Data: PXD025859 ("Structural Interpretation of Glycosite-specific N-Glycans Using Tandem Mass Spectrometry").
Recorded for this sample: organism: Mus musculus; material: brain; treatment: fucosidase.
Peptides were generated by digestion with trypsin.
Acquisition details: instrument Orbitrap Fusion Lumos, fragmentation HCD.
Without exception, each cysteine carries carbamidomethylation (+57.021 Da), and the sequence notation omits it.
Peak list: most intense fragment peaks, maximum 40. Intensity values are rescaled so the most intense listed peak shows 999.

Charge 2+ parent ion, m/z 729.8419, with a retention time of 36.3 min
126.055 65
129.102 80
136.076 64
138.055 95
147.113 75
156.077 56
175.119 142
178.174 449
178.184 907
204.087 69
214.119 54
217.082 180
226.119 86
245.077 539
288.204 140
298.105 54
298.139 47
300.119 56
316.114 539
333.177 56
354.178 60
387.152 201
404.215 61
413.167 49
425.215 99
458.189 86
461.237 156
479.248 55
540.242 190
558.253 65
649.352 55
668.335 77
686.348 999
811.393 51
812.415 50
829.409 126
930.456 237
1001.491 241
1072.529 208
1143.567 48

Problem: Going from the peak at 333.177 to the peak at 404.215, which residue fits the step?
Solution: The difference is 71.038, which corresponds to alanine (A), residue mass 71.037.

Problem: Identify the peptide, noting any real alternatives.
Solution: DEAAAATE(+14.02)PGAGAADK (0.90)

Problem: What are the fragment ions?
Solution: 129.102 y1-H2O | 147.113 y1 | 214.119 int(AAA) | 217.082 a2 | 226.119 int(PGA) | 245.077 b2 | 298.105 b3-H2O | 298.139 int(E(+14.02)PG) | 316.114 b3 | 333.177 y3 | 354.178 int(PGAGA) | 387.152 b4 | 404.215 y4 | 425.215 int(PGAGAA) | 458.189 b5 | 461.237 y5 | 668.335 y8-H2O | 686.348 y8 | 811.393 y9-H2O | 829.409 y9 | 930.456 y10 | 1001.491 y11 | 1072.529 y12 | 1143.567 y13